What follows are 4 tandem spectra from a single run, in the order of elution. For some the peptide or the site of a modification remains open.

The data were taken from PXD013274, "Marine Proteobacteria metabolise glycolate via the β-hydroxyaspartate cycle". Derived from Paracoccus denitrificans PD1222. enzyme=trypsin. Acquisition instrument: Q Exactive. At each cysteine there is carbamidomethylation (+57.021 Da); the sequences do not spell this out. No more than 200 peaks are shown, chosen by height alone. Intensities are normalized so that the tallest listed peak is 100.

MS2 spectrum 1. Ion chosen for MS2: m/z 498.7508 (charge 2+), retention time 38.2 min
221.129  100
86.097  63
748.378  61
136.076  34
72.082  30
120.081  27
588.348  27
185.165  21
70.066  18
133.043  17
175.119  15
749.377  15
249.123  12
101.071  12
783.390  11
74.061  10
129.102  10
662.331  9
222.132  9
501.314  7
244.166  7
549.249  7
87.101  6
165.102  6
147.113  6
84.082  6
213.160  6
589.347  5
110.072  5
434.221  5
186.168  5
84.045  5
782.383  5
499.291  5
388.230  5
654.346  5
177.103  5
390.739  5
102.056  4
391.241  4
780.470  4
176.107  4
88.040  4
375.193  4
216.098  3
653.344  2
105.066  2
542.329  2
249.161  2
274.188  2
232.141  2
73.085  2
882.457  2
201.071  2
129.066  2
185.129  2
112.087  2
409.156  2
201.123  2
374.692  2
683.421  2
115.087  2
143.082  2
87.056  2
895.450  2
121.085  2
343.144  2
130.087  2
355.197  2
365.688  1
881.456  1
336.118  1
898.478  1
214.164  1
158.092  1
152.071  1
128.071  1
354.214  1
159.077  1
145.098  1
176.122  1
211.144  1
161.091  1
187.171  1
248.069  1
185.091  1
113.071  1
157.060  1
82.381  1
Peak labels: [(175.119, "y1"), (274.188, "y2"), (388.230, "y3"), (501.314, "y4"), (588.348, "y5"), (748.378, "y6"), (374.692, "y6(2+)"), (895.450, "y7"), (249.123, "b2"), (409.156, "b3"), (158.092, "y1-NH3"), (365.688, "y6-H2O(2+)"), (74.061, "a1"), (221.129, "a2"), (201.123, "int(SL)"), (248.069, "int(CS)"), (72.082, "V immonium"), (86.097, "L/I immonium"), (87.056, "N immonium"), (112.087, "R-NH3 immonium"), (120.081, "F immonium"), (133.043, "C(cam) immonium"), (73.085, "V immonium iso1"), (87.101, "L/I immonium iso1"), (121.085, "F immonium iso1"), (176.122, "y1 iso1"), (222.132, "a2 iso1"), (589.347, "y5 iso1"), (749.377, "y6 iso1")]
Interpretation: TFCSLNVR
Posterior probability: 0.99
Also possible: n/a
Monoisotopic mass: 995.4859 Da
Species: Paracoccus denitrificans
Residues whose order the peaks leave open: none

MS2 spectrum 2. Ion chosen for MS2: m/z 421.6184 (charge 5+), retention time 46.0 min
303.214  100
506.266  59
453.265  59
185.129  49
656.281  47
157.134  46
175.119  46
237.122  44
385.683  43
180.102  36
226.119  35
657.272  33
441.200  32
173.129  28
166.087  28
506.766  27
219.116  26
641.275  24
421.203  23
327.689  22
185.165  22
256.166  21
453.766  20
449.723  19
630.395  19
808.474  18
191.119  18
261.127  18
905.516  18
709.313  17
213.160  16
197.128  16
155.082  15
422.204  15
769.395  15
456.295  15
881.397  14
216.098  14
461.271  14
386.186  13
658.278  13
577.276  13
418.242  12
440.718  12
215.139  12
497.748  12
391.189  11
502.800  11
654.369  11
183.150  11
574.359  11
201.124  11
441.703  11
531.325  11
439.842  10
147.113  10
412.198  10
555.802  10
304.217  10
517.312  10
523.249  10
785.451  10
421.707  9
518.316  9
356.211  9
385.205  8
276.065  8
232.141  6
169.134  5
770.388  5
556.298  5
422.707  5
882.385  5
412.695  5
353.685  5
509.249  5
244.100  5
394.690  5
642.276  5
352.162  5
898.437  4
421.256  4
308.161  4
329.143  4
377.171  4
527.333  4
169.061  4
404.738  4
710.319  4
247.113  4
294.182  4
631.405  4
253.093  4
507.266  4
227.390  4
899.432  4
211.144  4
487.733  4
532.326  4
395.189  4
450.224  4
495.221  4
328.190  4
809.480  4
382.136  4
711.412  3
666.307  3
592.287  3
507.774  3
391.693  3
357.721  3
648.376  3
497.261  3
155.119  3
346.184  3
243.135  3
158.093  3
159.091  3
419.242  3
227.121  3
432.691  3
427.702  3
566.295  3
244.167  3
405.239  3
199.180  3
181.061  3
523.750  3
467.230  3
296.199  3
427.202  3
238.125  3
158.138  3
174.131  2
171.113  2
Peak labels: [(175.119, "y1"), (303.214, "y2"), (418.242, "y3"), (517.312, "y4"), (654.369, "y5"), (327.689, "y5(2+)"), (769.395, "y6"), (385.205, "y6(2+)"), (898.437, "y7"), (449.723, "y7(2+)"), (506.266, "y8(2+)"), (555.802, "y9(2+)"), (216.098, "b2"), (509.249, "b5"), (656.281, "b6"), (377.171, "b7(2+)"), (881.397, "b8"), (441.200, "b8(2+)"), (497.748, "b9(2+)"), (158.093, "y1-NH3"), (440.718, "y7-H2O(2+)"), (497.261, "y8-H2O(2+)"), (592.287, "b6-CH4SO"), (432.691, "b8-NH3(2+)"), (352.162, "int(DHV)"), (382.136, "int(EDH)"), (495.221, "int(LEDH)"), (304.217, "y2 iso1"), (328.190, "y5(2+) iso1"), (419.242, "y3 iso1"), (441.703, "b8(2+) iso1"), (450.224, "y7(2+) iso1"), (506.766, "y8(2+) iso1"), (507.266, "y8(2+) iso2"), (556.298, "y9(2+) iso1")]
Interpretation: SQVHGM[+15.9949]PQIVLEDHVDKR
Posterior probability: 0.99
Also possible: n/a
Monoisotopic mass: 2103.0531 Da
Species: Paracoccus denitrificans
Residues whose order the peaks leave open: S1-Q2, V3-G5
Another precursor seems to contribute: IM[+15.9949]VPPHIGVGTK/3 at m/z 422.24, with y1 147.113, b2 261.127, y5 461.271, y6 574.359, y7 711.412, y8 808.474

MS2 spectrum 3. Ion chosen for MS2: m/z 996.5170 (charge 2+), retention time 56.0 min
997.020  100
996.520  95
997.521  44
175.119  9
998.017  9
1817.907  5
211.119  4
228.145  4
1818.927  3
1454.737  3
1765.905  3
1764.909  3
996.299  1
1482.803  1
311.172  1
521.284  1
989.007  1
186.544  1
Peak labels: [(175.119, "y1"), (1454.737, "y14"), (1764.909, "y18"), (228.145, "b2"), (1482.803, "b16"), (1817.907, "b19"), (211.119, "b2-NH3"), (521.284, "b6-NH3"), (996.520, "precursor(2+)"), (311.172, "int(PGGV)"), (997.020, "precursor(2+) iso1"), (997.521, "precursor(2+) iso2"), (998.017, "precursor(2+) iso3"), (1765.905, "y18 iso1")]
Interpretation: ARPGGVPVVYASSAAVYGDR
Posterior probability: 0.60
Also possible: something else (0.40)

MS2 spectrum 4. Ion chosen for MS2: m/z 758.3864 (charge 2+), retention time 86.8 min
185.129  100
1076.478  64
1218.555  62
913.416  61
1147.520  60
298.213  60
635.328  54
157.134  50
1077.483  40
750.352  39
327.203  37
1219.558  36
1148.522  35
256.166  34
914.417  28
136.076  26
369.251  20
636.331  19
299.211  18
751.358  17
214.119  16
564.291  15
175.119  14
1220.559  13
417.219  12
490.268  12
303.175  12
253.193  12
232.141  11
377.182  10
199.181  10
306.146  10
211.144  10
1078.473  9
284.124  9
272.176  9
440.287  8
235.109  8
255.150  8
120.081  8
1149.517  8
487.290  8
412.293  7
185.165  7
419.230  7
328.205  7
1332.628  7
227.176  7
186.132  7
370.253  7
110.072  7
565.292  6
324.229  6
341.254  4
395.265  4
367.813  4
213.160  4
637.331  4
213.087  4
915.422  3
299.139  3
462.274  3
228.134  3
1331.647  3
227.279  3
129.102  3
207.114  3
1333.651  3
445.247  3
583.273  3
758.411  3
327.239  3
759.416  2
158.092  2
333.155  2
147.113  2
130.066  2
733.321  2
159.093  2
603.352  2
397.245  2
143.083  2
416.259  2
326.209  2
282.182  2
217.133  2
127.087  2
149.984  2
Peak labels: [(175.119, "y1"), (232.141, "y2"), (303.175, "y3"), (417.219, "y4"), (564.291, "y5"), (635.328, "y6"), (750.352, "y7"), (913.416, "y8"), (1076.478, "y9"), (1147.520, "y10"), (1218.555, "y11"), (1331.647, "y12"), (185.129, "b2"), (298.213, "b3"), (369.251, "b4"), (440.287, "b5"), (603.352, "b6"), (158.092, "y1-NH3"), (733.321, "y7-NH3"), (157.134, "a2"), (341.254, "a4"), (412.293, "a5"), (143.083, "int(AA)"), (199.181, "int(LI-CO)"), (207.114, "int(AY-CO)"), (227.176, "int(LI)"), (235.109, "int(AY)"), (256.166, "int(IAA)"), (306.146, "int(AAY)"), (333.155, "int(AFN)"), (419.230, "int(IAAY)"), (120.081, "F immonium"), (136.076, "Y immonium"), (186.132, "b2 iso1"), (370.253, "b4 iso1"), (565.292, "y5 iso1"), (636.331, "y6 iso1"), (637.331, "y6 iso2"), (751.358, "y7 iso1"), (914.417, "y8 iso1"), (915.422, "y8 iso2"), (1077.483, "y9 iso1"), (1148.522, "y10 iso1"), (1149.517, "y10 iso2"), (1219.558, "y11 iso1"), (1220.559, "y11 iso2")]
Interpretation: ALIAAYYDAFNAGR
Posterior probability: 0.99
Also possible: n/a
Monoisotopic mass: 1514.7518 Da
Species: Paracoccus denitrificans
Residues whose order the peaks leave open: A1-L2